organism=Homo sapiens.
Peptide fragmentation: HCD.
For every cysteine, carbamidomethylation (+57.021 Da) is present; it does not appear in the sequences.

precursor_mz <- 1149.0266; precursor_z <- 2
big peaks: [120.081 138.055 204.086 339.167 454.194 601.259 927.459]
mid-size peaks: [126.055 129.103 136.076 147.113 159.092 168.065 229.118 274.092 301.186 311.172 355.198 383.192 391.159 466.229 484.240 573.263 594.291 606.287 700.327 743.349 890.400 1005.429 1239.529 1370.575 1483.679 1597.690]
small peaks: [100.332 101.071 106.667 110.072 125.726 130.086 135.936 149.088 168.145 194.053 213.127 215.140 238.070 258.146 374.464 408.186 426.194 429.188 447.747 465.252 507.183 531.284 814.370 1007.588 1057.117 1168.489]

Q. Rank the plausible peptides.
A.
1) [Gln->pyro-Glu]-QNLDFVNLMAYDFHGSWEK [90%]

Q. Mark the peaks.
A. {"147.113": "y1 +K", "606.287": "y5", "743.349": "y6 +H", "890.400": "y7 +F", "1005.429": "y8 +D", "1168.489": "y9 +Y", "1239.529": "y10 +A", "1370.575": "y11 +M", "1483.679": "y12 +L", "1597.690": "y13 +N", "339.167": "b3 +[Gln->pyro-Glu]-QNL", "454.194": "b4 +D", "601.259": "b5 +F", "700.327": "b6 +V", "814.370": "b7 +N", "927.459": "b8 +L", "129.103": "y1-H2O", "130.086": "y1-NH3", "258.146": "y2-H2O", "311.172": "a3", "426.194": "a4", "573.263": "a5", "229.118": "LD internal", "429.188": "FHGS internal", "101.071": "Q immonium", "110.072": "H immonium", "120.081": "F immonium", "136.076": "Y immonium", "159.092": "W immonium"}